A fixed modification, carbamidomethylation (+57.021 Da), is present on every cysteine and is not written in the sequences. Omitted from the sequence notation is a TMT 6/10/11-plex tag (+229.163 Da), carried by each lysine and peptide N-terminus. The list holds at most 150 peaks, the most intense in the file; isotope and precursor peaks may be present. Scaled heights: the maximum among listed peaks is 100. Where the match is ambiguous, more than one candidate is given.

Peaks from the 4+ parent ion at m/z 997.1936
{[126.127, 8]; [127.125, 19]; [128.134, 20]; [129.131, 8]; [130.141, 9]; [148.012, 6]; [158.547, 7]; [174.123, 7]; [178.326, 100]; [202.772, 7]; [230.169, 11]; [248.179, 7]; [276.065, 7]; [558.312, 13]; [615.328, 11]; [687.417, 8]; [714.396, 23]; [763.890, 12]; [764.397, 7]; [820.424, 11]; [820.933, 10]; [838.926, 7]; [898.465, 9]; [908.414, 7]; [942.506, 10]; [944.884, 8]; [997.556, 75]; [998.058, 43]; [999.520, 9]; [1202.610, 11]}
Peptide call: VNDGVCDCCDGTDEYNSGVICENTCKEK (confidence 60%)
Neutral mass: 3984.745 Da
Ion assignments: 763.890 y8(2+) | 820.424 y9(2+) | 898.465 y11(2+) | 558.312 b3 | 615.328 b4 | 714.396 b5 | 230.169 intact tag | 126.127 reporter ion | 127.125 reporter ion | 128.134 reporter ion | 129.131 reporter ion | 130.141 reporter ion | 764.397 y8(2+) M+1 | 820.933 y9(2+) M+1

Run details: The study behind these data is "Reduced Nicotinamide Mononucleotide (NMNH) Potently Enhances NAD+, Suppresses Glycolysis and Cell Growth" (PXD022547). The material is from Homo sapiens. Experimental condition: material: cultured cells. enzyme=trypsin. The spectra come from Orbitrap Fusion Lumos, and fragmentation was by HCD.